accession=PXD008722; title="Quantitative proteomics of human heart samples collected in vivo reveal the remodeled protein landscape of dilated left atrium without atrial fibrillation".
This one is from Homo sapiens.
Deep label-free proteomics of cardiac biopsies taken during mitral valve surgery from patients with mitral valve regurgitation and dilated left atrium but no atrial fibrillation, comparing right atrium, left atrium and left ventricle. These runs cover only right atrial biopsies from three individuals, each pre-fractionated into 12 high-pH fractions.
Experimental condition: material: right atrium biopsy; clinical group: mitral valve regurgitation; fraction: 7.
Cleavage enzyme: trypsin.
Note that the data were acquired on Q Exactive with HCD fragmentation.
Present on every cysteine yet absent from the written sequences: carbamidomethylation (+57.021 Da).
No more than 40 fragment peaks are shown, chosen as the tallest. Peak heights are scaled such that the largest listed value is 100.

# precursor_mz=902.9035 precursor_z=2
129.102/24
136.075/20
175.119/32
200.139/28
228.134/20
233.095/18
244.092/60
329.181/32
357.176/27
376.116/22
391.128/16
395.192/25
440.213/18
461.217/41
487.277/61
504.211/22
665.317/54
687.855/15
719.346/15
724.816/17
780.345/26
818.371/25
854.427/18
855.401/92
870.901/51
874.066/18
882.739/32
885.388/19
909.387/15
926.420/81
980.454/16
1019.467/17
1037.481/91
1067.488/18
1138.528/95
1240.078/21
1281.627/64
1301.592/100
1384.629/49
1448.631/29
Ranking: {"GADIM[Oxidation]YTGTVDCW[Oxidation]RK": "75%"}
Measured neutral mass: 1803.792 Da
Matched peaks: 1301.59 -> y(10), 1138.53 -> y(9), 1037.48 -> y(8), 487.28 -> y(3)-H2O, 244.09 -> b(3), 665.32 -> y(4), 870.90 -> p-CH4SO++, 1384.63 -> y(11)-CH4SO, 329.18 -> a(4), 1448.63 -> y(11), 357.18 -> b(4), 780.35 -> y(5), 129.10 -> y(1)-H2O, 504.21 -> b(5), 136.08 -> immonium Y, 440.21 -> b(5)-CH4SO, 724.82 -> y(11)++, 1019.47 -> y(8)-H2O, 980.45 -> y(7)